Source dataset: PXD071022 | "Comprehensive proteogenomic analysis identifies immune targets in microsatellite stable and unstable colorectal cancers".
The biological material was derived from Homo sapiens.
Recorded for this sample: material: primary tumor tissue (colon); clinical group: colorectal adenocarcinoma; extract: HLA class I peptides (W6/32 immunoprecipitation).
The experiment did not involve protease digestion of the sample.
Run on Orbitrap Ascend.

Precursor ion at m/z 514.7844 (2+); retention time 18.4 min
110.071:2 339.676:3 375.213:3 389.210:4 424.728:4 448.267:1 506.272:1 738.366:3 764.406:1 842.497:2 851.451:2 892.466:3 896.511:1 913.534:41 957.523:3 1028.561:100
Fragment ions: y8 at 913.534; y8-17 at 896.511; b6-17 at 738.366; b7-17 at 851.451; p-17(2+) at 506.272; p at 1028.561
Putative IDs:
1) DQRARQLAA | 60%
Precursor neutral mass: 1027.554 Da